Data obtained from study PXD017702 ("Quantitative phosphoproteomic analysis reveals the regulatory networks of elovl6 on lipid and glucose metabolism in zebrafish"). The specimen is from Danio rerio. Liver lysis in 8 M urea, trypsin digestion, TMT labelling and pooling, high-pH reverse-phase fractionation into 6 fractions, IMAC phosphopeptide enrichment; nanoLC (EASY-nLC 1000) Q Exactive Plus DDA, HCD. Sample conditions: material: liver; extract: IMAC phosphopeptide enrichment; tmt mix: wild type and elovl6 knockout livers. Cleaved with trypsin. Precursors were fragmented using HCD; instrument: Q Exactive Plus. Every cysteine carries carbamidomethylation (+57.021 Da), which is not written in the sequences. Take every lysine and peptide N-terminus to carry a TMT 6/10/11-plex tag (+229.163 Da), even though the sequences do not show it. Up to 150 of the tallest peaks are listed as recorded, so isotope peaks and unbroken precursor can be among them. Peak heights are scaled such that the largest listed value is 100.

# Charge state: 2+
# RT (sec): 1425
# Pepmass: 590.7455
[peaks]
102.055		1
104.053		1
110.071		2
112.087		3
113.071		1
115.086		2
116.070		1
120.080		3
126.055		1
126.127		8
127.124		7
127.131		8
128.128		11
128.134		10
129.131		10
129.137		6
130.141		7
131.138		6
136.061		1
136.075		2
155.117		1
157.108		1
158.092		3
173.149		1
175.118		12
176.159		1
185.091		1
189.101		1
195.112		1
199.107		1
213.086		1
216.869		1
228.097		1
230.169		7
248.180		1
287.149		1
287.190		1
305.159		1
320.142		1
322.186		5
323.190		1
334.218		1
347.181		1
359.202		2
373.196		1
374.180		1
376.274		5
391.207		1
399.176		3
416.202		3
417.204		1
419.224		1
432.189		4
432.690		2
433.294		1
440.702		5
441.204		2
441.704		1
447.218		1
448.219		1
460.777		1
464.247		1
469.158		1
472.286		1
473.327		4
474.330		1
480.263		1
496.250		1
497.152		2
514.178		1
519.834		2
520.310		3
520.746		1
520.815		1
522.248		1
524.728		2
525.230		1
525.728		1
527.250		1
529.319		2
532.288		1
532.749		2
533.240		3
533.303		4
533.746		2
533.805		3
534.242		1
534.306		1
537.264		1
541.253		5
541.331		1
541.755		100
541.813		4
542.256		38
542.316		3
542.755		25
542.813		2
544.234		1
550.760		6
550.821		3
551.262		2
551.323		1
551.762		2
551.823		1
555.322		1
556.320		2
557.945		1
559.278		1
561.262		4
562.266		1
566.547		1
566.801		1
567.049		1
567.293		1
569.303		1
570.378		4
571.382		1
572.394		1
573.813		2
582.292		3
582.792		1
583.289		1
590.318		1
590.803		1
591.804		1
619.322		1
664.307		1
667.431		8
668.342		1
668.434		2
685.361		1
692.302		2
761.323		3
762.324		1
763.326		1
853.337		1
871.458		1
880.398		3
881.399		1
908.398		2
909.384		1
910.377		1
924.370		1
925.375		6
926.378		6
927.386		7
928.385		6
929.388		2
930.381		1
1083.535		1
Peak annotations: 175.12 -> y1 | 322.19 -> y2 | 287.19 -> b1 | 447.22 -> b2 | 561.26 -> b3 | 692.30 -> b4 | 157.11 -> y1-H2O | 158.09 -> y1-NH3 | 305.16 -> y2-NH3 | 391.21 -> y3-H3PO4 | 522.25 -> y4-H3PO4 | 544.23 -> b3-NH3 | 761.32 -> b5-H3PO4 | 908.40 -> b6-H3PO4 | 419.22 -> a2 | 664.31 -> a4 | 541.76 -> precursor-H3PO4(2+) | 104.05 -> immonium M | 112.09 -> immonium R-NH3 | 120.08 -> immonium F | 230.17 -> tag ion | 126.13 -> reporter | 127.12 -> reporter | 127.13 -> reporter | 128.13 -> reporter | 128.13 -> reporter | 129.13 -> reporter | 129.14 -> reporter | 130.14 -> reporter | 131.14 -> reporter | 323.19 -> y2 13C | 542.26 -> precursor-H3PO4(2+) 13C | 542.76 -> precursor-H3PO4(2+) 13C2 | 562.27 -> b3 13C | 762.32 -> b5-H3PO4 13C | 763.33 -> b5-H3PO4 13C2
Hits:
  GCNMS[Phospho]FR, almost certain
Modifications: phosphorylation on S5
Share of listed intensity explained: 60%
Bond coverage: 6 of 6
Stretches of unproven order: none